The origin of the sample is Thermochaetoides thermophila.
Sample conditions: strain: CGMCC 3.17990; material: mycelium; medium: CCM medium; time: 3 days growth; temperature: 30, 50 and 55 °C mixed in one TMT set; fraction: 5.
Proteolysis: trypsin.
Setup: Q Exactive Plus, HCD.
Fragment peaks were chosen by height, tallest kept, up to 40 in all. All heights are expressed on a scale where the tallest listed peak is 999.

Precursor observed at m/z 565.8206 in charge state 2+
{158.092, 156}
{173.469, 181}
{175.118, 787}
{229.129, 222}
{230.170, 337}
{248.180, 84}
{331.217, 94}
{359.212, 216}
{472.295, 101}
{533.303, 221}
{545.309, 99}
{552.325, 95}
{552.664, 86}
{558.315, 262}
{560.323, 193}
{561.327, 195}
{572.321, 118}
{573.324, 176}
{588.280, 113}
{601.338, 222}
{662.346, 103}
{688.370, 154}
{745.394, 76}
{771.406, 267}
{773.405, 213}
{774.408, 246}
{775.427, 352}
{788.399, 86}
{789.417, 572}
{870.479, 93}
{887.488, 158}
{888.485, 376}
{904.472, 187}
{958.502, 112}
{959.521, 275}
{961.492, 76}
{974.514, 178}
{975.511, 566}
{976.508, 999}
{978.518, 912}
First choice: [TMT6plex]-QVDAEIAR
Confidence in the match: 0.90
Mods: a TMT 6/10/11-plex tag on the N-terminus
Chemical formula: C45[13C]4H84N13[15N]O16
Error: -2.5 ppm
Backbone bonds with an ion: 3 of 7
Source protein: DUF962 domain-containing protein (CTHT_0009230, G0S095)
Residues: 159-166
Measured neutral mass: 1129.627 Da
Stretches of unproven order: V2-D3, A4-A7
Fragment assignments: {"158.092": "y1-NH3", "175.118": "y1", "229.129": "y2-NH3", "230.170": "whole tag", "572.321": "b3", "773.405": "y7"}